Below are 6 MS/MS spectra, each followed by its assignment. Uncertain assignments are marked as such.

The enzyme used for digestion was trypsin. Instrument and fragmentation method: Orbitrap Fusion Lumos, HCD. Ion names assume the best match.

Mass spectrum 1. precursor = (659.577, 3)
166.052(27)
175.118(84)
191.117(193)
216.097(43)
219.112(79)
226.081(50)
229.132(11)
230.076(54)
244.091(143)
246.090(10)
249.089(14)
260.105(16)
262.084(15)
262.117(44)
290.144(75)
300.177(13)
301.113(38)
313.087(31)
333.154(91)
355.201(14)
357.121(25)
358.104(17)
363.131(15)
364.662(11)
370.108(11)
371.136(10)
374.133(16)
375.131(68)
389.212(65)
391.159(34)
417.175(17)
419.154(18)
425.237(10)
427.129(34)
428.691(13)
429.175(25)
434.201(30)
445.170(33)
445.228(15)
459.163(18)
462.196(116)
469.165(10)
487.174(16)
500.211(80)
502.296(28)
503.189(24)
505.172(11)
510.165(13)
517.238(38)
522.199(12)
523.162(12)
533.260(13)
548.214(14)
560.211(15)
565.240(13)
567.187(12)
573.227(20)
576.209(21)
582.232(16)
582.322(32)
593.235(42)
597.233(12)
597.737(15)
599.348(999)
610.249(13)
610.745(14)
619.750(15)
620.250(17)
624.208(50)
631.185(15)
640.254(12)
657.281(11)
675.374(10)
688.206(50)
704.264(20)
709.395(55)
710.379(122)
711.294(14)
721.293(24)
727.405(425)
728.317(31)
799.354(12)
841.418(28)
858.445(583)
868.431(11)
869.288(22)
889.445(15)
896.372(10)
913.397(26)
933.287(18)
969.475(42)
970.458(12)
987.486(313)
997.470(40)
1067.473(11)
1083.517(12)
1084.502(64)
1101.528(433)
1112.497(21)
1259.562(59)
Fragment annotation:
b(2) 230.076
b(3) 301.113
y(2) 313.087
y(3) 370.108
y(4) 427.129
b(5)-H2O 469.165
b(5) 487.174
y(5)-CH4SO 510.165
y(6)-CH4SO 567.187
y(7)-CH4SO 624.208
y(6) 631.185
b(7)-NH3 640.254
b(7) 657.281
y(7) 688.206
b(8)-NH3 711.294
b(8) 728.317
b(9) 799.354
y(10)-CH4SO 869.288
b(11)-NH3 896.372
b(11) 913.397
y(10) 933.287
Candidate: NDAADLGAAGGMGGMGGM(ox)GGM(diox)M
Probability: 0.35
Next best: none
Observed mass: 1975.709 Da

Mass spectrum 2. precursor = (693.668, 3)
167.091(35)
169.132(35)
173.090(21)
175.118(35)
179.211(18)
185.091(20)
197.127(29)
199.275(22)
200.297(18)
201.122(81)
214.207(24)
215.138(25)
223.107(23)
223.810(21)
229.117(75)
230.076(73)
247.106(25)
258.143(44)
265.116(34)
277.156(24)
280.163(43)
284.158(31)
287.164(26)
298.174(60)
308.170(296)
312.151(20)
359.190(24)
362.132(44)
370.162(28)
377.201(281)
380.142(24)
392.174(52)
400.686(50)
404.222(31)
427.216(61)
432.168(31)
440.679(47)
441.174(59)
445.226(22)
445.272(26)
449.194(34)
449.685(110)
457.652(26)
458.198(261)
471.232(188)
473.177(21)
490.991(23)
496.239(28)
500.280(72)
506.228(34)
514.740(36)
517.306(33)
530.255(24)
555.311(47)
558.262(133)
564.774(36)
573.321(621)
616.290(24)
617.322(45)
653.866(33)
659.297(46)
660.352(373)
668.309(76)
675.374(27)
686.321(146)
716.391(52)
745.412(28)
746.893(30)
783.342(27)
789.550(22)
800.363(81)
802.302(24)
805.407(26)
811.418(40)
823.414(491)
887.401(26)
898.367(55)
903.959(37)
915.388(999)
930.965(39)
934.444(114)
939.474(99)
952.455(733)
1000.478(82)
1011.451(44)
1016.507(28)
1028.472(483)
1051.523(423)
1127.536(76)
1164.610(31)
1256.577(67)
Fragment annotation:
internal PV-CO 169.132
internal SP 185.091
internal PV 197.127
internal VT 201.122
internal DL 229.117
internal ND 230.076
y(2)-H2O 258.143
internal PVT-H2O 280.163
internal SPV 284.158
y(5)^2+ 287.164
internal PVT 298.174
b(2) 308.170
y(3)-H2O 359.190
internal EYS-H2O 362.132
y(3) 377.201
internal EYS 380.142
b(6)-NH3^2+ 392.174
b(6)^2+ 400.686
internal PVTE 427.216
b(7)-H2O^2+ 449.194
b(7)-NH3^2+ 449.685
b(7)^2+ 458.198
b(3) 471.232
b(8)-NH3^2+ 506.228
b(8)^2+ 514.740
y(5)-H2O 555.311
b(4) 558.262
y(5) 573.321
y(6) 660.352
b(5)-H2O 668.309
b(5) 686.321
b(6)-NH3 783.342
b(6) 800.363
y(7)-H2O 805.407
y(7) 823.414
b(7)-NH3 898.367
b(7) 915.388
y(8)-H2O 934.444
y(8) 952.455
a(8) 1000.478
b(8)-NH3 1011.451
b(8) 1028.472
y(9) 1051.523
b(9) 1127.536
y(10) 1164.610
b(10) 1256.577
Candidate: IH(cam)YSQNDLVEYSPVTEK
Probability: 0.65
Next best: (cam)-IHYSQNDLVEYSPVTEK [0.10]
Observed mass: 2077.982 Da

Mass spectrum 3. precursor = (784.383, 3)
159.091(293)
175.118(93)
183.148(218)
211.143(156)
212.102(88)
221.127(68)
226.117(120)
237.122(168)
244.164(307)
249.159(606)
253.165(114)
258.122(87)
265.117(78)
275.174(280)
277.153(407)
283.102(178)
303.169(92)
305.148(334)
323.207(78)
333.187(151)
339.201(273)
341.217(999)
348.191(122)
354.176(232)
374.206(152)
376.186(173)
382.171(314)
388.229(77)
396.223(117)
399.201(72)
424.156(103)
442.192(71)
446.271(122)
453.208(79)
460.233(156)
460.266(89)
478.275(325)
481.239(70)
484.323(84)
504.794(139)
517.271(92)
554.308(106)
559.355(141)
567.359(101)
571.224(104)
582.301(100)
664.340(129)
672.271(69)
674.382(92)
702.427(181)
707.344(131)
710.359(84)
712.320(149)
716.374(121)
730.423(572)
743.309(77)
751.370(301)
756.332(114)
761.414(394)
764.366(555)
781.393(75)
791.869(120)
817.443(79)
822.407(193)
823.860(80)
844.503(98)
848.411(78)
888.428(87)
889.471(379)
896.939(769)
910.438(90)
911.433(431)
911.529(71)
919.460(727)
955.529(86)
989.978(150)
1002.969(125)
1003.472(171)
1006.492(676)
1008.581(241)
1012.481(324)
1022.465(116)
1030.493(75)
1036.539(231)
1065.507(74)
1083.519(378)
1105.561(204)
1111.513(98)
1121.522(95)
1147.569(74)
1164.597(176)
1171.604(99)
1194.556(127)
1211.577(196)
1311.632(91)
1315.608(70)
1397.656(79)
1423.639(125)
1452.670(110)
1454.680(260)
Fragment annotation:
y(1) 175.118
a(3) 226.117
y(3) 333.187
a(5) 354.176
b(5) 382.171
y(4) 446.271
b(6) 481.239
y(5) 559.355
y(6) 674.382
y(7) 761.414
y(8) 889.471
y(9) 1036.539
y(10)-NH3 1147.569
y(10) 1164.597
y(11) 1311.632
b(13) 1315.608
Candidate: VD(-h2o)GGAVANNFLM(ox)QFQSDILGTR
Probability: 0.35
Next best: none
Observed mass: 2350.127 Da

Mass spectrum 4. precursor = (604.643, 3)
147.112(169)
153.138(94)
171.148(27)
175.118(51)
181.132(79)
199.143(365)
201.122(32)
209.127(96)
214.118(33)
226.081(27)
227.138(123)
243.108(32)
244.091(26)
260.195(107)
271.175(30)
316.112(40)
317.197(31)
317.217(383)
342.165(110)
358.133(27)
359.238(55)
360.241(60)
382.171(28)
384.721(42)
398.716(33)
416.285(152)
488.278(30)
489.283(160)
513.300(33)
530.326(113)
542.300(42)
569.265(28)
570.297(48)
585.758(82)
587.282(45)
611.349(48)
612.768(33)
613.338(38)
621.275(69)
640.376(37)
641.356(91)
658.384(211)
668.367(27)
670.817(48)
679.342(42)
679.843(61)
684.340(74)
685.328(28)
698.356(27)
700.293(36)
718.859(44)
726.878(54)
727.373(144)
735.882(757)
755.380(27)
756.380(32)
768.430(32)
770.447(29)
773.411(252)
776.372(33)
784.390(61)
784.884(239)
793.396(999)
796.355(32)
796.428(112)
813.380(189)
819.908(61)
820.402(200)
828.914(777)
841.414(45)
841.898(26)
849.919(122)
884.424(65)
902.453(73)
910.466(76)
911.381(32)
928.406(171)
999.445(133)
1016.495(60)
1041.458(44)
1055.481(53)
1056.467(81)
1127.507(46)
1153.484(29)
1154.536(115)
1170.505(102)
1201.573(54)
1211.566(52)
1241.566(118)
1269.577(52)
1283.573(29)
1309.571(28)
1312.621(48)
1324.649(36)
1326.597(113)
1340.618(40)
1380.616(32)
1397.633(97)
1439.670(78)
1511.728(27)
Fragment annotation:
y(1) 147.112
a(2) 199.143
b(2)-H2O 209.127
internal NV 214.118
internal NE-H2O 226.081
b(2) 227.138
internal QN 243.108
internal NE 244.091
y(2) 260.195
y(3) 317.217
b(3) 342.165
internal DQN 358.133
b(7)^2+ 398.716
y(4) 416.285
y(5)-NH3 513.300
y(5) 530.326
b(10)-NH3^2+ 569.265
b(5) 611.349
a(6) 640.376
y(6)-NH3 641.356
y(6) 658.384
b(6) 668.367
y(12)^2+ 679.342
y(12)^2+ isotope 679.843
y(13)-H2O^2+ 726.878
y(13)-NH3^2+ 727.373
y(13)^2+ 735.882
y(7)-NH3 756.380
a(7) 768.430
y(7) 773.411
y(14)-H2O^2+ 784.390
y(14)-NH3^2+ 784.884
y(14)^2+ 793.396
b(7) 796.428
y(15)-H2O^2+ 819.908
y(15)-NH3^2+ 820.402
y(15)^2+ 828.914
y(8) 902.453
b(8) 910.466
y(9) 1016.495
b(10) 1154.536
y(11) 1201.573
Candidate: (ac)-LADLRGQNEDQNVGIK
Probability: 0.75
Next best: none
Observed mass: 1810.907 Da

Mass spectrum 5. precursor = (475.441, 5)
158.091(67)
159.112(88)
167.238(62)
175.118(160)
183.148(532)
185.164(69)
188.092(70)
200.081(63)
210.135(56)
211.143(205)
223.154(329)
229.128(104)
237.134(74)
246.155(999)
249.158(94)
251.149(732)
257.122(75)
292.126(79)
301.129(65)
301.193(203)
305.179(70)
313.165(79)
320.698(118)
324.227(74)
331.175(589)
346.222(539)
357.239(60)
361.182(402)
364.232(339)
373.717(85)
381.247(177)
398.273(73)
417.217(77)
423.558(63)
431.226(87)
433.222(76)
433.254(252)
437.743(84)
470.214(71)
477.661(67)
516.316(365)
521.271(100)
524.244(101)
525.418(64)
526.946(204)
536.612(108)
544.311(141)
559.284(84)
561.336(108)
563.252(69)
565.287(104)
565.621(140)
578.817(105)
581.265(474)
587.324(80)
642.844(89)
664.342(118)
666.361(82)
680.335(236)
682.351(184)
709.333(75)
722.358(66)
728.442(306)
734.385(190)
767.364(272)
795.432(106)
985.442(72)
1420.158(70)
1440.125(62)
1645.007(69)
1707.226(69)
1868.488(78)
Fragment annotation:
y(1)-NH3 158.091
y(1) 175.118
internal LP-CO 183.148
internal LP 211.143
a(2) 223.154
y(2)-NH3 229.128
internal VH 237.134
y(2) 246.155
b(2) 251.149
internal QQ 257.122
internal YQ 292.126
internal HY 301.129
internal LLP 324.227
b(3)-H2O 346.222
y(3) 361.182
b(3) 364.232
b(8)^2+ 433.254
y(4) 524.244
y(5)-H2O 563.252
b(15)^3+ 565.287
b(15)^3+ isotope 565.621
b(10)^2+ 578.817
y(5) 581.265
b(11)^2+ 642.844
y(6) 680.335
b(7) 728.442
y(7) 767.364
Candidate: HLLPS(-h2o)VVHYQQQGHSVGYDAR
Probability: 0.85
Next best: none
PTMs: dehydration on S5
Observed mass: 2372.169 Da

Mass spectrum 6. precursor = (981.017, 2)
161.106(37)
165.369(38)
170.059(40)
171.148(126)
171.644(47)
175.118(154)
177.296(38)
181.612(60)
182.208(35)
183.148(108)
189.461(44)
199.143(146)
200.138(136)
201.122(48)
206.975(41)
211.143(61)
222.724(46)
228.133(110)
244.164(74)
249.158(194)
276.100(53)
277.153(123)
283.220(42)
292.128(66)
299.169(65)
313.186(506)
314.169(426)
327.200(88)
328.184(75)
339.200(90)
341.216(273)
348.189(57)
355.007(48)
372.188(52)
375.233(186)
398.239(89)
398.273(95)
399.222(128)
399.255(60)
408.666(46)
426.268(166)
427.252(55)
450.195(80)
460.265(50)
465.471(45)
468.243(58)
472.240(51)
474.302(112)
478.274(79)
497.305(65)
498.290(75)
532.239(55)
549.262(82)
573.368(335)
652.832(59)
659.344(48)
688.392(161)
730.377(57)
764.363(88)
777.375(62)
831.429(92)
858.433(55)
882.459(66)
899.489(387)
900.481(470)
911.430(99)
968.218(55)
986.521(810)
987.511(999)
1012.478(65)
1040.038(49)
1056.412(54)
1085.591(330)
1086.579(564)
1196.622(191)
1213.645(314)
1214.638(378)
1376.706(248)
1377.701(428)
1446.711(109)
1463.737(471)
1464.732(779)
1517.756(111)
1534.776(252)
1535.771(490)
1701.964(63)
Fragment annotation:
a(2) 171.148
y(1) 175.118
b(2) 199.143
internal NI-CO 200.138
internal SI 201.122
internal NI 228.133
internal NIA 299.169
b(3) 313.186
internal DVV 314.169
internal VNI 327.200
y(3) 375.233
internal VNIA 398.239
a(4) 398.273
internal VVSI 399.255
b(4) 426.268
y(4) 474.302
b(5) 497.305
y(5) 573.368
y(6) 688.392
b(7)-NH3 730.377
b(8)-H2O 858.433
y(8)-NH3 882.459
y(8) 899.489
y(9) 986.521
y(10) 1085.591
y(11)-H2O 1196.622
y(11) 1214.638
y(12) 1377.701
y(13)-H2O 1446.711
y(13) 1464.732
y(14)-H2O 1517.756
y(14) 1535.771
Candidate: VVNIASYQ(deam)VSPNDVVSIR
Probability: 0.65
Next best: VVN(deam)IASYQVSPNDVVSIR [0.25]
Observed mass: 1960.019 Da